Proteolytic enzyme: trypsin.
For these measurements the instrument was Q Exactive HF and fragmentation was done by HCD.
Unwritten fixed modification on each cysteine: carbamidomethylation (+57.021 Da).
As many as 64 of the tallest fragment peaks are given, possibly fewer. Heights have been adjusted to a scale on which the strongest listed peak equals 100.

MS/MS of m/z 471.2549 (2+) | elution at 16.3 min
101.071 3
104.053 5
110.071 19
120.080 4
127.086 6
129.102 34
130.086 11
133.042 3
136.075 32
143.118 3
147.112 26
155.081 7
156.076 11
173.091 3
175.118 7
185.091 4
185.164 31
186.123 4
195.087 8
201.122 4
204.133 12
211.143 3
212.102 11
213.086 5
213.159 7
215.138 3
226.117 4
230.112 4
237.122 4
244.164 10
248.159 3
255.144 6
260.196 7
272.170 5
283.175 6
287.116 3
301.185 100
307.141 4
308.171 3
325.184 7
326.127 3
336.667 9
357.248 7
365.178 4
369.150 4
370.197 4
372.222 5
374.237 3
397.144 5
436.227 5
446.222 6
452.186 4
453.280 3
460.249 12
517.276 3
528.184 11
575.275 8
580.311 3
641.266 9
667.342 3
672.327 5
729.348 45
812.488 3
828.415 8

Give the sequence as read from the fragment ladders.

The neutral mass of the precursor (m/z 471.2549, 2+) is 940.495 Da.

For the y series, read from the C-terminus and start from water plus a proton (19.018):
y1 175.118: +156.100 = R
y2 272.170: +97.052 = P
y4 460.249: +188.079 = a gap consistent with G + M, or S + T
y5 575.275: +115.026 = D
y6 672.327: +97.052 = P
y7 729.348: +57.021 = G
y8 828.415: +99.067 = V
The gap from the last y ion to the whole peptide (MH+) is 113.09, which corresponds to L/I

Sequence with mass gaps: LVGPD<188.079>PR. Mass does not tell L from I, so L stands for either.

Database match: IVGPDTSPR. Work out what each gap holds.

188.079 = TS (calculated 188.080)
Whole peptide: calculated 940.498 Da, measured 940.495.

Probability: 0.99
Peaks accounted for: 175.118: y1, 272.170: y2, 460.249: y4, 575.275: y5, 672.327: y6, 336.667: y6^2+, 729.348: y7, 365.178: y7^2+, 828.415: y8, 213.159: b2, 255.144: y2-NH3, 185.164: a2